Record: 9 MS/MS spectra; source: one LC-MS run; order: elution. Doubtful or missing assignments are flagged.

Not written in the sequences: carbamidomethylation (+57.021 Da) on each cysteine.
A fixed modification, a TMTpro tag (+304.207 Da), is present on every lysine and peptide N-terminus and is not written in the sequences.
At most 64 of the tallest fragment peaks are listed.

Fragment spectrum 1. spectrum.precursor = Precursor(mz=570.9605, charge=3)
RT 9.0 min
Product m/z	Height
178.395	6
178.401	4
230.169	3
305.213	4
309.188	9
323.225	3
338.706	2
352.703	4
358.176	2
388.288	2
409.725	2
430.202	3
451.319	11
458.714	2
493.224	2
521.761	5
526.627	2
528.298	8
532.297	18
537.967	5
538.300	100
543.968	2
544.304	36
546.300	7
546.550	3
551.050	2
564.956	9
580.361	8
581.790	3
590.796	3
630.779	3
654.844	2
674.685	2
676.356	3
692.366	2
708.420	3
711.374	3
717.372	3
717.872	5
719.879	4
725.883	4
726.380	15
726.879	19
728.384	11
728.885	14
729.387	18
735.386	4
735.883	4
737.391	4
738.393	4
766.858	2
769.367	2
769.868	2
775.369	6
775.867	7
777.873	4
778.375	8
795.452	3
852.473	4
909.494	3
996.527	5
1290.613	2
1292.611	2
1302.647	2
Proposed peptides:
1) RSS(ph)SGGSQEK | 55%
2) RS(ph)SSGGSQEK | 40%
The site of the modification is ambiguous.
Species: Homo sapiens
Identified fragments under the best match: [(451.319, "y1"), (580.361, "y2"), (708.420, "y3"), (795.452, "y4"), (852.473, "y5"), (909.494, "y6"), (996.527, "y7"), (358.176, "b3++"), (430.202, "b5++"), (458.714, "b6++"), (630.779, "b9++"), (309.188, "b3-H3PO4++"), (352.703, "b4-H3PO4++"), (409.725, "b6-H3PO4++"), (493.224, "b7-H2O++"), (581.790, "b9-H3PO4++"), (538.300, "precursor-H3PO4+++"), (564.956, "precursor-H2O+++"), (305.213, "whole tag")]

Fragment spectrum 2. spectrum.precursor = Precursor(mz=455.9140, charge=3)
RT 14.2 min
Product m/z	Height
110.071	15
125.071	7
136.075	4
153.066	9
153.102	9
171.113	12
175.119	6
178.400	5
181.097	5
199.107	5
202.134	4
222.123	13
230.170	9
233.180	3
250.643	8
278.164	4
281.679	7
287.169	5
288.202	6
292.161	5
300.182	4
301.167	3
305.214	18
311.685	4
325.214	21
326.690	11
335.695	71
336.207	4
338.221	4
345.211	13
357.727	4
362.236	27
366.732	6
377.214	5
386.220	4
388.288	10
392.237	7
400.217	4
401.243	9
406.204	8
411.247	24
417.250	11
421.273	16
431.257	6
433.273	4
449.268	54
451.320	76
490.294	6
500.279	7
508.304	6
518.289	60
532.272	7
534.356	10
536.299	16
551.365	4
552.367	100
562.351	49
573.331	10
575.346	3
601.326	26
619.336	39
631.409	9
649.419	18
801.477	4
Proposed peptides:
1) GSST(ph)PTK | 98%
Molecular formula: C43[13C]14H99N10[15N]4O21P; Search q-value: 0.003; Species: Homo sapiens
Identified fragments: [(451.320, "y1"), (552.367, "y2"), (649.419, "y3"), (325.214, "y3++"), (362.236, "b1"), (449.268, "b2"), (536.299, "b3"), (534.356, "y2-H2O"), (631.409, "y3-H2O"), (366.732, "y4-H3PO4++"), (431.257, "b2-H2O"), (518.289, "b3-H2O"), (619.336, "b4-H3PO4"), (421.273, "a2"), (508.304, "a3"), (171.113, "int. PT-CO"), (181.097, "int. PT-H2O"), (199.107, "int. PT"), (305.214, "whole tag")]

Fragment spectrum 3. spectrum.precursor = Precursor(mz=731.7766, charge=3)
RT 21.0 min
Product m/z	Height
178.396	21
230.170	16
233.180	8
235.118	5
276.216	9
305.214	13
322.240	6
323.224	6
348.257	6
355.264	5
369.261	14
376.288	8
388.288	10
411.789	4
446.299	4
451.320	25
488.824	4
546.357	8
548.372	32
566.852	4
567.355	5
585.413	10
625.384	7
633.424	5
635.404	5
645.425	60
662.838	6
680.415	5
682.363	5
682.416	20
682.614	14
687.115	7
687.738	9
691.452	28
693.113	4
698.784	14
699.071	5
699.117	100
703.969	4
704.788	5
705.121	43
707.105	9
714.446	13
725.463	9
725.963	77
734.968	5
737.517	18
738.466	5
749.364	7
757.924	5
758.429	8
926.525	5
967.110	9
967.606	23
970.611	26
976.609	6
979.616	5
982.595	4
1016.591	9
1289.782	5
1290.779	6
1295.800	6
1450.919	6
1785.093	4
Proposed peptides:
1) KKPDS(ph)PPK | 99%
Molecular formula: C72[13C]28H170N15[15N]8O27P; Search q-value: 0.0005; Species: Homo sapiens
Identified fragments: [(451.320, "y1"), (548.372, "y2"), (645.425, "y3"), (737.517, "b1"), (369.261, "b1++"), (585.413, "b2++"), (691.452, "b4++"), (714.446, "y4-H3PO4"), (926.525, "y6-H3PO4"), (1450.919, "b5-H3PO4"), (725.963, "b5-H3PO4++"), (699.117, "precursor-H3PO4+++"), (305.214, "whole tag")]

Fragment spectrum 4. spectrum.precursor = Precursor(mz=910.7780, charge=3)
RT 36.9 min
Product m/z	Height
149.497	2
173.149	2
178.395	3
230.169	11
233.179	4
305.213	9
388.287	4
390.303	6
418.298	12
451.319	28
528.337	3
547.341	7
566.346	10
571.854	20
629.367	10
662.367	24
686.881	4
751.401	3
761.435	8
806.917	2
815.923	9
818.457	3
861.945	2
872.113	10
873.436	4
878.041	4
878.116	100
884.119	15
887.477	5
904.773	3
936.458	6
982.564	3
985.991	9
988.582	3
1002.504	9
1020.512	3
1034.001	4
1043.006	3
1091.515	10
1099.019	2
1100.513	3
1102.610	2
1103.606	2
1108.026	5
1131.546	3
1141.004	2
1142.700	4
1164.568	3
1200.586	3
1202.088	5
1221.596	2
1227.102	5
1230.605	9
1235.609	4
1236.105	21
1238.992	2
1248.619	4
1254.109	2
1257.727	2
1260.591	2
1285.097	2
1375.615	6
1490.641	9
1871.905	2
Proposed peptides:
1) IEDVGS(ph)DEEDDSGKDK | 99%
Molecular formula: C92[13C]21H184N21[15N]6O47P; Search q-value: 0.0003
Identified fragments: [(451.319, "y1"), (566.346, "y2"), (528.337, "y4++"), (1142.700, "y5"), (571.854, "y5++"), (1257.727, "y6"), (629.367, "y6++"), (686.881, "y7++"), (751.401, "y8++"), (815.923, "y9++"), (873.436, "y10++"), (418.298, "b1"), (547.341, "b2"), (662.367, "b3"), (761.435, "b4"), (818.457, "b5"), (806.917, "y9-H2O++"), (1871.905, "y12-H3PO4"), (936.458, "y12-H3PO4++"), (985.991, "y13-H3PO4++"), (1108.026, "y15-H3PO4++"), (887.477, "b6-H3PO4"), (1002.504, "b7-H3PO4"), (1131.546, "b8-H3PO4"), (1260.591, "b9-H3PO4"), (1375.615, "b10-H3PO4"), (1490.641, "b11-H3PO4"), (1034.001, "b14-H3PO4++"), (1091.515, "b15-H3PO4++"), (390.303, "a1"), (878.116, "precursor-H3PO4+++"), (904.773, "precursor-H2O+++"), (305.213, "whole tag")]

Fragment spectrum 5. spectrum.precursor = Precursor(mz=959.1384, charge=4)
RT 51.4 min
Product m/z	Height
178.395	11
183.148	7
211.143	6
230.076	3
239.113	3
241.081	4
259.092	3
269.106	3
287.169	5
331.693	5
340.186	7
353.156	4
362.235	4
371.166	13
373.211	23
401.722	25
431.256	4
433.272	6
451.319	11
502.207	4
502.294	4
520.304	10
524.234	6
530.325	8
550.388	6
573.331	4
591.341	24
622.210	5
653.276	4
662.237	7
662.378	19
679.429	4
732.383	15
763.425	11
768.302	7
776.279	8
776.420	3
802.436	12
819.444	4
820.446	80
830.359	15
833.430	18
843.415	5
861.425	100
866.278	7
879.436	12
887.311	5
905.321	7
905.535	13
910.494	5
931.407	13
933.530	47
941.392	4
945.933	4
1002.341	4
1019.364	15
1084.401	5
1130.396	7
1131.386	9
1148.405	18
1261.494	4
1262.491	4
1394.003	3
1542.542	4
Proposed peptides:
1) GASAATGIPLES(ph)DEDSNDNDNDIENENCMHTN | 85%
2) GASAATGIPLESDEDS(ph)NDNDNDIENENCMHTN | 15%
The site of the modification is ambiguous.
Molecular formula: C141[13C]7H231N42[15N]2O69PS2; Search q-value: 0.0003; Species: Homo sapiens
Identified fragments under the best match: [(371.166, "y3"), (502.207, "y4"), (662.237, "y5"), (776.279, "y6"), (905.321, "y7"), (1019.364, "y8"), (1148.405, "y9"), (1261.494, "y10"), (362.235, "b1"), (433.272, "b2"), (520.304, "b3"), (591.341, "b4"), (662.378, "b5"), (763.425, "b6"), (820.446, "b7"), (933.530, "b8"), (353.156, "y3-H2O"), (887.311, "y7-H2O"), (1002.341, "y8-NH3"), (1130.396, "y9-H2O"), (1131.386, "y9-NH3"), (502.294, "b3-H2O"), (573.331, "b4-H2O"), (802.436, "b7-H2O"), (905.535, "a8"), (183.148, "int. IP-CO"), (211.143, "int. IP"), (230.076, "int. ND"), (239.113, "int. HT"), (269.106, "int. MH"), (340.186, "int. PLE"), (622.210, "int. PLES(ph)D"), (1262.491, "y10 isotope")]

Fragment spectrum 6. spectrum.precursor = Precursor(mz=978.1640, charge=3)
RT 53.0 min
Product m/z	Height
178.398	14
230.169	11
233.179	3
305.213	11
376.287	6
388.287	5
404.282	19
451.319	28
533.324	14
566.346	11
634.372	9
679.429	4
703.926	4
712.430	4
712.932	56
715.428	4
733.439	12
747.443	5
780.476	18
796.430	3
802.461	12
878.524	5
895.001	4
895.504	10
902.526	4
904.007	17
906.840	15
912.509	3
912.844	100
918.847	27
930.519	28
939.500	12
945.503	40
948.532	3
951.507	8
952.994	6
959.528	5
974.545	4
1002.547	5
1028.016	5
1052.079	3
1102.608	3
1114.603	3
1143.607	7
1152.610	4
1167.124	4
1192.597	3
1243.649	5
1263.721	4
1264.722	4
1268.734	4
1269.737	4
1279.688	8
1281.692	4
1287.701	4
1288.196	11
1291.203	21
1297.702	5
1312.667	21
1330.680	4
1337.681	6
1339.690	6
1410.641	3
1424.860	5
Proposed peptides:
1) VETVS(ph)QPSES(ph)PKDTIDK | 95%
Molecular formula: C102[13C]21H207N23[15N]6O47P2; Species: Homo sapiens
Identified fragments: [(451.319, "y1"), (566.346, "y2"), (679.429, "y3"), (780.476, "y4"), (895.504, "y5"), (1424.860, "y7"), (712.932, "y7++"), (796.430, "y8++"), (952.994, "y11++"), (404.282, "b1"), (533.324, "b2"), (634.372, "b3"), (733.439, "b4"), (703.926, "y7-H2O++"), (747.443, "y8-H3PO4++"), (904.007, "y11-H3PO4++"), (715.428, "b4-H2O"), (802.461, "b5-H3PO4"), (930.519, "b6-H3PO4"), (1114.603, "b8-H3PO4"), (1243.649, "b9-H3PO4"), (1410.641, "b10-H3PO4"), (1028.016, "b13-H3PO4++"), (1192.597, "b16-H3PO4++"), (376.287, "a1"), (945.503, "precursor-H3PO4+++"), (974.545, "int. PKDTID"), (305.213, "whole tag")]

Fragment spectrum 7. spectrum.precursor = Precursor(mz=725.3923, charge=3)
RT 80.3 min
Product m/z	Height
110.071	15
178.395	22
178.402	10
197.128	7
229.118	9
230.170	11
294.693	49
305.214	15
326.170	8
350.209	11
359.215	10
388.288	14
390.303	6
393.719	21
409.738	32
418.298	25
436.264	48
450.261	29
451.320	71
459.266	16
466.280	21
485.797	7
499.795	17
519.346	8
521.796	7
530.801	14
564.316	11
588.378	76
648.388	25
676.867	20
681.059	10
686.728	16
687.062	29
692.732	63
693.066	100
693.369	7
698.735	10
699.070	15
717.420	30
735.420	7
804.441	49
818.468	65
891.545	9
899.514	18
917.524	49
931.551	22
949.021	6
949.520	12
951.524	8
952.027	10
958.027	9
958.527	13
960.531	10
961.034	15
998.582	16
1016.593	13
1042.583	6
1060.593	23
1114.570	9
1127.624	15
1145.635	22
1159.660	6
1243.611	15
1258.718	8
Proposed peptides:
1) ITESS(ph)LVEITEHK | 98%
Molecular formula: C80[13C]14H159N18[15N]4O33P; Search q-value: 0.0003; Species: Homo sapiens
Identified fragments: [(451.320, "y1"), (588.378, "y2"), (294.693, "y2++"), (717.420, "y3"), (359.215, "y3++"), (818.468, "y4"), (409.738, "y4++"), (931.551, "y5"), (466.280, "y5++"), (1060.593, "y6"), (530.801, "y6++"), (1159.660, "y7"), (418.298, "b1"), (519.346, "b2"), (648.388, "b3"), (735.420, "b4"), (1114.570, "b7"), (1243.611, "b8"), (350.209, "y3-H2O++"), (1042.583, "y6-H2O"), (521.796, "y6-H2O++"), (804.441, "b5-H3PO4"), (917.524, "b6-H3PO4"), (1016.593, "b7-H3PO4"), (1145.635, "b8-H3PO4"), (1258.718, "b9-H3PO4"), (390.303, "a1"), (692.732, "precursor-H3PO4+++"), (229.118, "int. VE"), (110.071, "imm H"), (305.214, "whole tag"), (693.066, "precursor-H3PO4+++ isotope")]

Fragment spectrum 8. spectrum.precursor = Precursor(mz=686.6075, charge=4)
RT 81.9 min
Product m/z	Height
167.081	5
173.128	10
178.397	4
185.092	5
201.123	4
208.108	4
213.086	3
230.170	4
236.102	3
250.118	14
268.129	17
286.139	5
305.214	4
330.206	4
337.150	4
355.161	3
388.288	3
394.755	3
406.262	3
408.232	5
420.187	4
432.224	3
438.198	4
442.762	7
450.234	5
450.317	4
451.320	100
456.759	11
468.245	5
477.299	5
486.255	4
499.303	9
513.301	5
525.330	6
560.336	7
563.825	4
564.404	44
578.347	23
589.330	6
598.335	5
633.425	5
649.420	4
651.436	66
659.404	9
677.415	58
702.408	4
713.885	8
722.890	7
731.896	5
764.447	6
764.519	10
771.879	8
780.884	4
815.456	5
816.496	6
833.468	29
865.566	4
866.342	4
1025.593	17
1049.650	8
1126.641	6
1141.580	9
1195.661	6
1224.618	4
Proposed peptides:
1) TATVSS(ph)PLTS(ph)PTSPSTLSLK | 60%
2) TATVSS(ph)PLTSPTS(ph)PSTLSLK | 35%
The site of the modification is ambiguous.
Species: Homo sapiens
Identified fragments under the best match: [(451.320, "y1"), (564.404, "y2"), (651.436, "y3"), (764.519, "y4"), (865.566, "y5"), (1049.650, "y7"), (525.330, "y7++"), (406.262, "b1"), (477.299, "b2"), (578.347, "b3"), (677.415, "b4"), (764.447, "b5"), (1141.580, "b8"), (633.425, "y3-H2O"), (702.408, "y11-H3PO4++"), (560.336, "b3-H2O"), (659.404, "b4-H2O"), (833.468, "b6-H3PO4"), (1224.618, "b9-H2O"), (649.420, "a4"), (167.081, "int. SP-H2O"), (173.128, "int. TV-CO"), (185.092, "int. SP"), (201.123, "int. TV"), (268.129, "int. PTS-H2O"), (286.139, "int. PTS"), (486.255, "int. PSTLS"), (305.214, "whole tag")]

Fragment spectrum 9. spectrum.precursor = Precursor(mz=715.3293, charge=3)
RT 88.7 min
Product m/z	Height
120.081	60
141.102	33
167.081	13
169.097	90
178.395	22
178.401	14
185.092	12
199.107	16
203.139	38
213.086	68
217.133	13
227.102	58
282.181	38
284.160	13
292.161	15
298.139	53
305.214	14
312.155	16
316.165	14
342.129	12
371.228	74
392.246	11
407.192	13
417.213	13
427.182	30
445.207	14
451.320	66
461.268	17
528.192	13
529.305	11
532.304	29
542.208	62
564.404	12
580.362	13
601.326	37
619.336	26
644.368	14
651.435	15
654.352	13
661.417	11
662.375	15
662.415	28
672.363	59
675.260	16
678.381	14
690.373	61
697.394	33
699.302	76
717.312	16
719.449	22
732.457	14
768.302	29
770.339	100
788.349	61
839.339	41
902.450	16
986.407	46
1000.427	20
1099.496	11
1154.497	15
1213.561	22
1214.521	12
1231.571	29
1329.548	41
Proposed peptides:
1) SS(ph)ASAPDVDDPEAFPALA | 98%
Molecular formula: C84[13C]7H140N19[15N]2O36P; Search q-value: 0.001; Species: Homo sapiens
Identified fragments: [(203.139, "y2"), (371.228, "y4"), (392.246, "b1"), (717.312, "b4"), (788.349, "b5"), (1000.427, "b7"), (1099.496, "b8"), (1214.521, "b9"), (1329.548, "b10"), (461.268, "b2-H3PO4"), (532.304, "b3-H3PO4"), (619.336, "b4-H3PO4"), (699.302, "b4-H2O"), (690.373, "b5-H3PO4"), (770.339, "b5-H2O"), (902.450, "b7-H3PO4"), (1231.571, "b10-H3PO4"), (282.181, "int. PAL"), (298.139, "int. PEA"), (312.155, "int. PDV"), (316.165, "int. AFP"), (342.129, "int. DPE"), (427.182, "int. PDVD"), (445.207, "int. PEAF"), (542.208, "int. PDVDD"), (120.081, "imm F"), (305.214, "whole tag")]

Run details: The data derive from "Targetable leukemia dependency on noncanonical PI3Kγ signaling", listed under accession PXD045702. Material from Homo sapiens was analysed. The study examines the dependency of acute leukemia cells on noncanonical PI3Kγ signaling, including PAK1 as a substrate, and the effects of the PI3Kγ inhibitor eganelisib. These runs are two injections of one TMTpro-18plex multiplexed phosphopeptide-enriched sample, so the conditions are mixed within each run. Recorded for this sample: extract: phosphopeptide enrichment (Fe-NTA). Enzyme: trypsin. Fragment spectra were generated by HCD and measured on Orbitrap Fusion Lumos.